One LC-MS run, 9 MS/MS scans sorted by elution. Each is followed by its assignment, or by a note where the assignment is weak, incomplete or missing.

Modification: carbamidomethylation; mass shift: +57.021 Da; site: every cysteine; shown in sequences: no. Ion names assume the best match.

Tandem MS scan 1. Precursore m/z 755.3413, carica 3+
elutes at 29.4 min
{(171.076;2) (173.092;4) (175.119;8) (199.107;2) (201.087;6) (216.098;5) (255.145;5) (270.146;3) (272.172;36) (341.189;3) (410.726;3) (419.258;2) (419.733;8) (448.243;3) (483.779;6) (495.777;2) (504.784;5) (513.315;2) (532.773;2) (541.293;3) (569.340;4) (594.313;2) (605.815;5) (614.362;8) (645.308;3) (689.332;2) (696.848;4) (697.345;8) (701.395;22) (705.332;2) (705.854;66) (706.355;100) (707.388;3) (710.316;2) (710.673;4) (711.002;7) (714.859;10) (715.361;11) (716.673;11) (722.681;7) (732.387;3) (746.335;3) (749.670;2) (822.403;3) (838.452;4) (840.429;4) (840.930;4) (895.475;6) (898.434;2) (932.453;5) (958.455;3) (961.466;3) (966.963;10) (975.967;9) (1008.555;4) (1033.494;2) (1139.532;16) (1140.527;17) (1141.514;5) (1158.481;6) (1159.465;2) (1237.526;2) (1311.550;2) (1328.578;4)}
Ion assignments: y1 at 175.119; y2 at 272.172; y4 at 513.315; y5 at 614.362; y6 at 701.395; y7 at 838.452; y7^2 at 419.733; y8 at 895.475; y8^2 at 448.243; y9 at 1008.555; y9^2 at 504.784; y13^2 at 732.387; y15^2 at 840.429; b2 at 216.098; y2-NH3 at 255.145; y7-H2O^2 at 410.726; y9-H2O^2 at 495.777; y17-H3PO4^2 at 932.453; y18-H3PO4^2 at 975.967; b13-H3PO4 at 1328.578; precursor-H3PO4^3 at 722.681; y15^2+i at 840.930
Matches:
#1 TNSS(+79.97)DSERSPDLGHSTQIPR (strong)
#2 TNS(+79.97)SDSERSPDLGHSTQIPR (very weak)
Formula: C87H143N30O39P | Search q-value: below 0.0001 | Neutral mass: 2263.002 Da

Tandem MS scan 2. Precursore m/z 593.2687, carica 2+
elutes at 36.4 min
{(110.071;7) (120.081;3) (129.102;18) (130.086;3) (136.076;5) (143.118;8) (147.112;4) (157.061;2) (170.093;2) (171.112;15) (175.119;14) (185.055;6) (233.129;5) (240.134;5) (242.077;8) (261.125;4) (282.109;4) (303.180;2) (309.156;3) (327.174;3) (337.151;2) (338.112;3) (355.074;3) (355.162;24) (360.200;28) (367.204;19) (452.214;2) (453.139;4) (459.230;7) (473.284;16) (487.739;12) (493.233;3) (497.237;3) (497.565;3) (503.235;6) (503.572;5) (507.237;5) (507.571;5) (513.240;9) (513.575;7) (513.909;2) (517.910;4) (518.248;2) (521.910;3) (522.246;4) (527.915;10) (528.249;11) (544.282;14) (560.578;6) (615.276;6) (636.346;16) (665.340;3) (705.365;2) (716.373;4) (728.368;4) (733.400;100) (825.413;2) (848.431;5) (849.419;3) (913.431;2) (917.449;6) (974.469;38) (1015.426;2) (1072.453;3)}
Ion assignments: y1 at 175.119; y2 at 303.180; y3 at 360.200; y4 at 473.284; y5 at 636.346; y6 at 733.400; y6^2 at 367.204; y7 at 848.431; y8 at 1015.426; y9 at 1072.453; b2 at 171.112; b3 at 338.112; b4 at 453.139; y6-NH3 at 716.373; y8-H3PO4 at 917.449; y8-H3PO4^2 at 459.230; y9-H3PO4 at 974.469; y9-H3PO4^2 at 487.739; b3-H3PO4 at 240.134; b4-H3PO4 at 355.162; b5-H3PO4 at 452.214; b6-H3PO4 at 615.276; b7-H3PO4 at 728.368; a2 at 143.118; precursor-H3PO4^2 at 544.282; int. PY-CO at 233.129; int. PY at 261.125; immonium Y at 136.076
Matches:
#1 IGS(+79.97)DPYLGQR (very strong)
Formula: C48H77N14O19P | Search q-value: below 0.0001 | Neutral mass: 1184.523 Da

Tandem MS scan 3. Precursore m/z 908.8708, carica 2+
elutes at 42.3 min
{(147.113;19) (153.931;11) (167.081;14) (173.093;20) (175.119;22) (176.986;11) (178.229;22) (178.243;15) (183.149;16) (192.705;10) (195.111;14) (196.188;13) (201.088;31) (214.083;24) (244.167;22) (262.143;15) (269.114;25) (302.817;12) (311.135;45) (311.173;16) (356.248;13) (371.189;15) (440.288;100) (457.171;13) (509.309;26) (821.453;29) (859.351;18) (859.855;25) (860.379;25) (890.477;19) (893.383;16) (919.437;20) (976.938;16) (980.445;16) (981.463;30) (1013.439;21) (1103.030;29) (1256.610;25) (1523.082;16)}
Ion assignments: y1 at 147.113; y4 at 440.288; y8 at 919.437; b2 at 201.088; b4 at 371.189; y5-H3PO4 at 509.309; y8-H3PO4 at 821.453; a2 at 173.093
Matches:
#1 AELGMNDS(+79.97)PSQS(+79.97)PPVK (strong)
Formula: C69H115N19O32P2S | Neutral mass: 1815.727 Da

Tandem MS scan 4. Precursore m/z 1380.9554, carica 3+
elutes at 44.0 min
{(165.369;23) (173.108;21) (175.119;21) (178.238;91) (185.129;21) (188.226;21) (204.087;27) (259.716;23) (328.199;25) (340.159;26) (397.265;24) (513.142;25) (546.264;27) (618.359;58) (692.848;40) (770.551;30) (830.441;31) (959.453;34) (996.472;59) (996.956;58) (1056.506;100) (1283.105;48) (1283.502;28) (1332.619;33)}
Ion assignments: y1 at 175.119; y6 at 618.359; y8 at 830.441; y13^2 at 692.848; y18^2 at 996.472; b2 at 185.129; y10-H2O at 1056.506
Matches:
#1 LAAAQGQTSQGPTQDGGALETS(+79.97)PHEDEPRGDEPDVASVSR (very weak)
#2 LAAAQGQTS(+79.97)QGPTQDGGALETSPHEDEPRGDEPDVASVSR (very weak)
#3 LAAAQGQT(+79.97)SQGPTQDGGALETSPHEDEPRGDEPDVASVSR (very weak)
#4 LAAAQGQTSQGPT(+79.97)QDGGALETSPHEDEPRGDEPDVASVSR (very weak)
Neutral mass: 4139.844 Da

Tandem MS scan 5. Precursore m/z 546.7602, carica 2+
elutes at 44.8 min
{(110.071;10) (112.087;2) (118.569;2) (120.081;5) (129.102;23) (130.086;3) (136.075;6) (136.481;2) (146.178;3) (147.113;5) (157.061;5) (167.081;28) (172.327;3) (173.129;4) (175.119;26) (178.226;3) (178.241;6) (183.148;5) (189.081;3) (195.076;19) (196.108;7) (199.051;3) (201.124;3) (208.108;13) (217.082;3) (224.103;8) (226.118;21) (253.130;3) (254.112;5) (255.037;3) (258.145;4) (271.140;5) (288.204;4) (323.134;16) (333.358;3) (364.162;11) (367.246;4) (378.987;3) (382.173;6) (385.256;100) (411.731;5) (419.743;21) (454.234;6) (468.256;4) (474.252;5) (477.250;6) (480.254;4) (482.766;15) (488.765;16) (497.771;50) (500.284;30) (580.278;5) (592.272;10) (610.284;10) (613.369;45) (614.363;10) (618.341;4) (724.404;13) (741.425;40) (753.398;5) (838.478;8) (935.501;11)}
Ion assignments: y1 at 175.119; y2 at 288.204; y3 at 385.256; y4 at 500.284; y5 at 613.369; y6 at 741.425; y7 at 838.478; y7^2 at 419.743; b2 at 255.037; y3-H2O at 367.246; y6-NH3 at 724.404; b2-H3PO4 at 157.061; b3-H3PO4 at 254.112; b4-H3PO4 at 382.173; b6-H3PO4 at 610.284; precursor-H3PO4^2 at 497.771; int. PQ at 226.118; immonium R-NH3 at 112.087
Matches:
#1 SS(+79.97)PQLDPLR (moderate)
#2 S(+79.97)SPQLDPLR (very weak)
Neutral mass: 1091.506 Da

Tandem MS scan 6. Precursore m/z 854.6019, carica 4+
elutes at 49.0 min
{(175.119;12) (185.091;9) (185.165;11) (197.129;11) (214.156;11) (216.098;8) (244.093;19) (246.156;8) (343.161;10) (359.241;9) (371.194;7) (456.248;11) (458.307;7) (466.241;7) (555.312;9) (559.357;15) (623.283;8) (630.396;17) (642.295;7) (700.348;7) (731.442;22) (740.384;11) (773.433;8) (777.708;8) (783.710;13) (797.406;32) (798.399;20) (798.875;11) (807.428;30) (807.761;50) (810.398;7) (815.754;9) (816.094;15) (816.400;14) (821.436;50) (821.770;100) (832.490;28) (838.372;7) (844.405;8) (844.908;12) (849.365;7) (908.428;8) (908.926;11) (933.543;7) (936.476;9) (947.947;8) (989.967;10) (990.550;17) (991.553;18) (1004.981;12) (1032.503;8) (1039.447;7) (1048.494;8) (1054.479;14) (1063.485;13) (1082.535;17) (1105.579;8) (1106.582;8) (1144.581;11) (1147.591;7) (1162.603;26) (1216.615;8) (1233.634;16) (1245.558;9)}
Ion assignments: y1 at 175.119; y3 at 466.241; y5 at 700.348; y6 at 797.406; y10 at 1245.558; y10^2 at 623.283
Matches:
#1 MDNEDKQETQSPTMSPLAS(+79.97)PPSS(+79.97)PPHYQR (very weak)
#2 MDNEDKQETQS(+79.97)PTMSPLASPPSS(+79.97)PPHYQR (very weak)
#3 MDNEDKQETQSPTMS(+79.97)PLASPPSS(+79.97)PPHYQR (very weak)
Neutral mass: 3414.378 Da

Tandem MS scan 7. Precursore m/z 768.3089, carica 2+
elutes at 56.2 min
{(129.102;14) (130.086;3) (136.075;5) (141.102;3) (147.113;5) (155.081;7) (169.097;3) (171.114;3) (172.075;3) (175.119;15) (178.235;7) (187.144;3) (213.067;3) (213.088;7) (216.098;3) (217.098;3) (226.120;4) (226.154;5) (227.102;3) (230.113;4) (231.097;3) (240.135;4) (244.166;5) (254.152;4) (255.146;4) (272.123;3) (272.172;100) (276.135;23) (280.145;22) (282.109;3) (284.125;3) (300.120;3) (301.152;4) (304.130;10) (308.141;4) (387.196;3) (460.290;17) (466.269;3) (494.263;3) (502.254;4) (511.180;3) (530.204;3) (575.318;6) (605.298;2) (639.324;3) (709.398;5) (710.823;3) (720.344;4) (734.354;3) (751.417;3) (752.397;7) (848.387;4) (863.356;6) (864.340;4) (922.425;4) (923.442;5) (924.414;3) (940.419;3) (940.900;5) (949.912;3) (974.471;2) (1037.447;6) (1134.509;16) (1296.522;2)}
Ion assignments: y1 at 175.119; y2 at 272.172; y3 at 387.196; y5 at 605.298; y6 at 734.354; y8 at 922.425; y9 at 1037.447; y10 at 1134.509; y2-NH3 at 255.146; b3-H3PO4 at 304.130; int. PDS-H2O at 282.109; int. PDS at 300.120
Matches:
#1 S(+79.97)SFPDSTEAFDPR (weak)
#2 SS(+79.97)FPDSTEAFDPR (weak)
Neutral mass: 1534.603 Da

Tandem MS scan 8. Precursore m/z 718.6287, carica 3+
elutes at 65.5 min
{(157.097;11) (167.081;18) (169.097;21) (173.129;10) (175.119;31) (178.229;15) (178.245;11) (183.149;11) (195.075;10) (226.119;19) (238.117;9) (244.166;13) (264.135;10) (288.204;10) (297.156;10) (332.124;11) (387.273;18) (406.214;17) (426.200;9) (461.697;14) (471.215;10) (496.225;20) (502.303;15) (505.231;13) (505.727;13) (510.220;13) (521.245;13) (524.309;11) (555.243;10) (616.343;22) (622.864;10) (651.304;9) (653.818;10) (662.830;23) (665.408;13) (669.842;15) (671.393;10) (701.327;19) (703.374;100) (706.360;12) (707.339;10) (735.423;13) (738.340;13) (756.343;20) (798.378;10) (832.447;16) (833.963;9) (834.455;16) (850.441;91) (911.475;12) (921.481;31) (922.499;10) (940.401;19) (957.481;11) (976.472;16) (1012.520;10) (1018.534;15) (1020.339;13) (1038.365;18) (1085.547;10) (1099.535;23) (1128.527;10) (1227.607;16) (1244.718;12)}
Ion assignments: y1 at 175.119; y2 at 288.204; y3 at 387.273; y4 at 502.303; y5 at 616.343; y6 at 703.374; y7 at 850.441; y8 at 921.481; y9 at 1018.534; b6-H3PO4 at 756.343; b8-H3PO4 at 1038.365
Matches:
#1 ETRNS(+79.97)WDS(+79.97)PAFSNDVIR (moderate)
#2 ET(+79.97)RNSWDS(+79.97)PAFSNDVIR (very weak)
Neutral mass: 2152.864 Da

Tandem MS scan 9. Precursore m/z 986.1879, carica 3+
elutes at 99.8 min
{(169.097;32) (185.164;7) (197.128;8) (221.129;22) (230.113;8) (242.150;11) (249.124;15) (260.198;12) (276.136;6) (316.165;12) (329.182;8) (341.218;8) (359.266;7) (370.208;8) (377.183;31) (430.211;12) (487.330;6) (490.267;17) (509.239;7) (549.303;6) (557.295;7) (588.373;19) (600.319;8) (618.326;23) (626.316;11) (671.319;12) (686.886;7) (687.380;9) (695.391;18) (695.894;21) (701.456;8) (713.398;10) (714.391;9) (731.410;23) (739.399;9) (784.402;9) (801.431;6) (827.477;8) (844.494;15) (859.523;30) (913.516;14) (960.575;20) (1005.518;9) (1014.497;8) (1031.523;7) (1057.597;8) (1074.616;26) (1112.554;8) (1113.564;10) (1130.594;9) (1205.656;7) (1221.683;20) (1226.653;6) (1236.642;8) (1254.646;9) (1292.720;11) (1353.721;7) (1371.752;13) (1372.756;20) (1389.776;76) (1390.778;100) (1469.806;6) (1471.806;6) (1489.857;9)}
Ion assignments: y2 at 260.198; y3 at 359.266; y4 at 487.330; y5 at 588.373; y6 at 701.456; y8 at 859.523; y9 at 960.575; y10 at 1074.616; y11 at 1221.683; y12 at 1292.720; y13 at 1389.776; y13^2 at 695.391; b2 at 249.124; b3 at 377.183; b4 at 490.267; b5 at 618.326; b6 at 731.410; b7 at 844.494; y10-NH3 at 1057.597; y13-NH3 at 1372.756; y14-NH3 at 1471.806; b5-H2O at 600.319; b6-H2O at 713.398; b8-H3PO4 at 913.516; b14-H3PO4 at 1469.806; a2 at 221.129; int. PA at 169.097; int. VP at 197.128; int. TQ at 230.113; int. QL at 242.150; int. FQ at 276.136; int. PAF at 316.165; int. TQV at 329.182; int. QVI at 341.218; int. QLQ at 370.208; int. PAFN at 430.211; int. PSSSVV at 557.295; y13^2+i at 695.894; y13+i at 1390.778
Matches:
#1 TFQLQLLS(+79.97)PSSSVVPAFNTGTITQVIK (weak)
#2 TFQLQLLSPS(+79.97)SSVVPAFNTGTITQVIK (very weak)
#3 TFQLQLLSPSSS(+79.97)VVPAFNTGTITQVIK (very weak)
#4 TFQLQLLSPSS(+79.97)SVVPAFNTGTITQVIK (very weak)
Neutral mass: 2955.542 Da

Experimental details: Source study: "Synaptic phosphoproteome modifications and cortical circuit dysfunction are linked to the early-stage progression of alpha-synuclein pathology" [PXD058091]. Organism of origin: Mus musculus. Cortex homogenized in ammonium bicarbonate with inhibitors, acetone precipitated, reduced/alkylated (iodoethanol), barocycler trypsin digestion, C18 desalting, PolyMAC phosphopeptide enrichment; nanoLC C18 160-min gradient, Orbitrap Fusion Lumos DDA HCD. Experimental condition: strain: C57; material: sensorimotor cortex homogenate; treatment: monomeric alpha-synuclein (control); time: 3 months post-injection; extract: phosphopeptide enrichment (PolyMAC). Proteins were subjected to digestion with trypsin. Fragmentation: HCD; instrument: Orbitrap Fusion Lumos.